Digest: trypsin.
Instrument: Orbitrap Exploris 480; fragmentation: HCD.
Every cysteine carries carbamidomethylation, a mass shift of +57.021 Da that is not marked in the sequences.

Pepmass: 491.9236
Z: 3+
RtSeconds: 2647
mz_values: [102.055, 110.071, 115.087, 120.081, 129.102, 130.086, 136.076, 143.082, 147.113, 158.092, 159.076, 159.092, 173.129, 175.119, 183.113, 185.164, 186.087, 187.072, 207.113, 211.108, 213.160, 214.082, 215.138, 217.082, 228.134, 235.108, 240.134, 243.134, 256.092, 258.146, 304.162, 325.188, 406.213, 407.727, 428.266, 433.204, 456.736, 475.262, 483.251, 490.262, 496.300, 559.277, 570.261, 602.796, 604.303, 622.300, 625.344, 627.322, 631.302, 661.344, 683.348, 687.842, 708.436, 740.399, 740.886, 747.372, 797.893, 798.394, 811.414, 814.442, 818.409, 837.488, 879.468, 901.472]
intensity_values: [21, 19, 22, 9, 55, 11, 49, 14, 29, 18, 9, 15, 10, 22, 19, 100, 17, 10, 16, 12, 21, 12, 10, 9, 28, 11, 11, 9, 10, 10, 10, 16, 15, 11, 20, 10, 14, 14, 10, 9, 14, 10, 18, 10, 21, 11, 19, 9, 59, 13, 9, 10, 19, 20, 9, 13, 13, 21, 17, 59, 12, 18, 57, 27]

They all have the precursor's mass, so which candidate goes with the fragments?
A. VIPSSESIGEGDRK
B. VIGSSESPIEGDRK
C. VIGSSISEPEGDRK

B - VIGSSESPIEGDRK. b and y ions matched in the spectrum: 6 for A, 11 for B and 8 for C.

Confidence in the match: high, 99%
Ion assignments:
185.16	a2
631.30	y12^2
814.44	y7
129.10	y1-H2O
147.11	y1
901.47	y8
102.06	imm(E)
213.16	b2
604.30	y5
475.26	y4
240.13	IGS-H2O internal
130.09	y1-NH3
407.73	y7^2
622.30	y12-H2O^2
687.84	y13^2
559.28	y10^2
602.80	y11^2
258.15	IGS internal
Probably mixed in: LNAADSAANEKPVIHEER (4+, m/z 491.75): y1 175.12, b2 228.13, y2 304.16, y3 433.20, y4 570.26, y5 683.35, y7 879.47